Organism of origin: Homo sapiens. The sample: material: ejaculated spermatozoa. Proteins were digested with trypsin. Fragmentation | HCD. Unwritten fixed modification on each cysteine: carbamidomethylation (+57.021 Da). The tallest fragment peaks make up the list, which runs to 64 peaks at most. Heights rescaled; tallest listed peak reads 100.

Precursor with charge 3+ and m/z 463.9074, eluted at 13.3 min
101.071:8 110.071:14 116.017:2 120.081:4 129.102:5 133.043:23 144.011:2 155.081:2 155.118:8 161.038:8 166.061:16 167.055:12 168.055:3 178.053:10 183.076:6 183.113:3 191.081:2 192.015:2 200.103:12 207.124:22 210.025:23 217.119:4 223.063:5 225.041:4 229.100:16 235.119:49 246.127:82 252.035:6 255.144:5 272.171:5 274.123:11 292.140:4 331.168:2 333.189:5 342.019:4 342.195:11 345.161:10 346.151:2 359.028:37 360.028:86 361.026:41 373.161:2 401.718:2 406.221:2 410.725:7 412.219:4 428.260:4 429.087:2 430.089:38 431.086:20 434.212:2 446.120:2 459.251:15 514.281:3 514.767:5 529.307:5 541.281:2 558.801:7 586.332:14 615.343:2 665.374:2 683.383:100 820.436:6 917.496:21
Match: CLAQPHPGTGVPR
Probability: 0.99
PTMs: only the fixed ones; Matched intensity: 55%; Protein: IQ domain-containing protein N (IQCN, Q9H0B3); Residues: 582-594; Taxon: Homo sapiens; Neutral mass: 1388.700 Da
Labelled peaks: Imm-Q 101.071, Imm-H 110.071, a1 133.043, int(PG) 155.081, int(AQ) 200.103, int(PH-CO) 207.124, int(PH) 235.119, a2 246.127, y2-NH3 255.144, y2 272.171, b2 274.123, int(HPG) 292.140, y7-H2O^2 333.189, y7^2 342.195, b3 345.161, y8-H2O^2 401.718, y8^2 410.725, int(PGTGV) 412.219, y4 428.260, int(AQPH) 434.212, y9^2 459.251, y10-H2O^2 514.281, y10-NH3^2 514.767, y5 529.307, y11^2 558.801, y6 586.332, y12^2 615.343, y7-H2O 665.374, y7 683.383, y8 820.436, y9 917.496